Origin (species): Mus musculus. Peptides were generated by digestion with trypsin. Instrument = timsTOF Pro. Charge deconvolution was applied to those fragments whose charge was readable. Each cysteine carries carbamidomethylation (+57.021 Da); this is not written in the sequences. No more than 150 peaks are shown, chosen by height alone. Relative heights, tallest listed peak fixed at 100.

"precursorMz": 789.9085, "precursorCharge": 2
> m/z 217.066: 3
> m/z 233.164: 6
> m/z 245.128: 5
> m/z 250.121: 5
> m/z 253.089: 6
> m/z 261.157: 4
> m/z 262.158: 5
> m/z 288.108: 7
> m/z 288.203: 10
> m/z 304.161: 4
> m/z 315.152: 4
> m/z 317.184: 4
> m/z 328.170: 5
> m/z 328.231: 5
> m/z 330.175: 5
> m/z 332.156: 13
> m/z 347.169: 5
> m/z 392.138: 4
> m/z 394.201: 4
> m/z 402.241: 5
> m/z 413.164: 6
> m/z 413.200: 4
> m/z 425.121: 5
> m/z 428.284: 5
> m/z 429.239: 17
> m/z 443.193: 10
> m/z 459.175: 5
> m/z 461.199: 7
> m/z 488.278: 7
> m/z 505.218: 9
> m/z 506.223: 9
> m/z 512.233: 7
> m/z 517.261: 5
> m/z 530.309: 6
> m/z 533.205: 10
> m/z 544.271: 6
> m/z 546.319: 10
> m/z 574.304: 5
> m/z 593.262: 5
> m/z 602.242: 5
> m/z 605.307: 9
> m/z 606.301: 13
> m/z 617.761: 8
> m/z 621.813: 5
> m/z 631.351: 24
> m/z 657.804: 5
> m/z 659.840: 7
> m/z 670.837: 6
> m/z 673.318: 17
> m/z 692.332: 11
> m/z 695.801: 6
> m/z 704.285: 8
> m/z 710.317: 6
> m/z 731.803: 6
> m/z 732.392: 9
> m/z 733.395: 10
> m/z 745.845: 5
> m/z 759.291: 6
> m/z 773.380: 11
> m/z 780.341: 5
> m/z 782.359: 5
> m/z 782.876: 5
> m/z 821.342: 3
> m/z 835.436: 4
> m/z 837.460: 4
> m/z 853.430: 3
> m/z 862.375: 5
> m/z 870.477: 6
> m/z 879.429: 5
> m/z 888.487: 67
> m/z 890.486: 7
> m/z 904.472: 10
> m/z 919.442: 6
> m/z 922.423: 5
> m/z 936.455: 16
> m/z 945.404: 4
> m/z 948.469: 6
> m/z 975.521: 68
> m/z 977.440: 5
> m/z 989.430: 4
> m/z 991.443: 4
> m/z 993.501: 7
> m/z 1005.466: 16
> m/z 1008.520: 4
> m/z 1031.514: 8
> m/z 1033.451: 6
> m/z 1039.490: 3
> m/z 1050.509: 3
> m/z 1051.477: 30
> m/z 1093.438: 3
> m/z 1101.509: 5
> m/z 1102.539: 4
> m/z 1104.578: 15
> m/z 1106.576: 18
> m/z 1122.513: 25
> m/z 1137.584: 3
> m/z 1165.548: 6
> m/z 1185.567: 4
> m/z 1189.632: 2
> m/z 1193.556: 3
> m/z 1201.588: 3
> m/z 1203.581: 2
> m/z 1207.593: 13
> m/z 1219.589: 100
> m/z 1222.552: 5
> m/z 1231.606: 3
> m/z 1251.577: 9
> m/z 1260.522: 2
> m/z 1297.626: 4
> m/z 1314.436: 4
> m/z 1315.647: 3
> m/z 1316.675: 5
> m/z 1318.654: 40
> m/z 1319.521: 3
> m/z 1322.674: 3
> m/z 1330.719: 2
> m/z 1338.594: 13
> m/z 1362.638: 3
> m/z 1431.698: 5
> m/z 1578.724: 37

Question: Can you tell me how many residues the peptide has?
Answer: Number of residues: 14.

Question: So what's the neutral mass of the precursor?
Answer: Subtract 1.00728 from the m/z and multiply the result by 2: 1577.802 Da.

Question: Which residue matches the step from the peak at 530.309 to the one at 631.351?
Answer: The observed gap, 101.042, agrees with the residue mass of threonine (T), 101.048.

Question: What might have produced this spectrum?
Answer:
* FLVDESVGTTQNLR (confident)

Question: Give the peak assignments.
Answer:
233.164 → a2
261.157 → b2
288.203 → y2
402.241 → y3
530.309 → y4
544.271 → y10-NH3²⁺
631.351 → y5
659.840 → y12²⁺
673.318 → b6-H2O
732.392 → y6
870.477 → y8-H2O
888.487 → y8
948.469 → b9
975.521 → y9
1031.514 → b10-H2O
1104.578 → y10
1201.588 → y11-H2O
1219.589 → y11
1318.654 → y12

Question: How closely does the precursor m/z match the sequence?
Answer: Theoretical m/z 789.9097; mass error -1.6 ppm.